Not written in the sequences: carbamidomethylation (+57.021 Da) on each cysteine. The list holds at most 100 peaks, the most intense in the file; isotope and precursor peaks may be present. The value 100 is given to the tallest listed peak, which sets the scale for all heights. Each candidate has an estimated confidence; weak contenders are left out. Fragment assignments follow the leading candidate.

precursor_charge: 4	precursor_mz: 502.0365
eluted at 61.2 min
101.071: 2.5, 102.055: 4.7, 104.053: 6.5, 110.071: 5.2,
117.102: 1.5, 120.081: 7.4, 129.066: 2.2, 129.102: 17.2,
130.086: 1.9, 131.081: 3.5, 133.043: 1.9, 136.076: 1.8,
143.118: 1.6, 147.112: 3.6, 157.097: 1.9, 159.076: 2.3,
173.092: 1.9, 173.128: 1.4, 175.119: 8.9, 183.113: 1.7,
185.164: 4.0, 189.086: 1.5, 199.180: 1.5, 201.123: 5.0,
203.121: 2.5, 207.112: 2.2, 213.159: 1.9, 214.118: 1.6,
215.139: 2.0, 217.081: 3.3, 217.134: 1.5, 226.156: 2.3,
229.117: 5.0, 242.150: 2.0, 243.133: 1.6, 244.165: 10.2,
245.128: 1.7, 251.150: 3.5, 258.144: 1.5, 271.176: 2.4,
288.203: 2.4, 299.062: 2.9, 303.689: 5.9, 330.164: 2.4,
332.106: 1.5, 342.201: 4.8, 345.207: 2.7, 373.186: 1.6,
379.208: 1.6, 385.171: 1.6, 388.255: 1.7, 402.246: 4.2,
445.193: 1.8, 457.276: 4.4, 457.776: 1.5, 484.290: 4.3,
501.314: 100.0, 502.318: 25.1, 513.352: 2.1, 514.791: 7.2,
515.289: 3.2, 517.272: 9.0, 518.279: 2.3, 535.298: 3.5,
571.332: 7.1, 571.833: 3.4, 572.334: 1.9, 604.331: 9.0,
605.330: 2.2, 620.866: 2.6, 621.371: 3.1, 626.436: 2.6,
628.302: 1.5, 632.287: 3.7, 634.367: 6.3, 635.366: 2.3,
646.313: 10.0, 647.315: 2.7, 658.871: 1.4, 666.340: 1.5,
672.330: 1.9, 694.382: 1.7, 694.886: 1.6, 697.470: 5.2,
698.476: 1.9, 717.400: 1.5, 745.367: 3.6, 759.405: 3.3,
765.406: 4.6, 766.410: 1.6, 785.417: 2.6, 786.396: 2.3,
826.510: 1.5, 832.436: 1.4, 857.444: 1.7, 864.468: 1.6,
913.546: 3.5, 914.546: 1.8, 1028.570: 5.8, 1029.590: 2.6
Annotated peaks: 147.112 y1+, 244.165 y2+, 513.352 y4+, 626.436 y5+, 697.470 y6+, 826.510 y7+, 913.546 y8+, 457.276 y8++, 1028.570 y9+, 514.791 y9++, 571.332 y10++, 620.866 y11++, 157.097 b2+, 535.298 b5+, 634.367 b6+, 765.406 b7+, 864.468 b8+, 130.086 y1-NH3+, 226.156 y2-H2O+, 129.102 a2+, 332.106 int DSE, 379.208 int LHQ, 445.193 int LDSE, 101.071 immonium Q, 102.055 immonium E, 104.053 immonium M, 110.071 immonium H, 457.776 y8++ 13C, 515.289 y9++ 13C, 571.833 y10++ 13C, 572.334 y10++ 13C2, 621.371 y11++ 13C, 635.366 b6+ 13C, 698.476 y6+ 13C, 766.410 b7+ 13C, 914.546 y8+ 13C
ID: GVLHQVMVLDSEALRIPK (confident, 99%)
Modifications: none
Precursor mass error: -1.1 ppm
Intensity explained: 31%
Backbone bonds with an ion: 13 of 17
Protein match: DnaJ homolog subfamily C member 11 (DNAJC11, Q9NVH1)
Residues: 533-550
Observed mass: 2004.117 Da
Stretches of unproven order: G1-V2, L3-Q5, R15-I16

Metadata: The sample was sourced from Homo sapiens. Protease for the digest: trypsin. The technique used to fragment the peptides was HCD.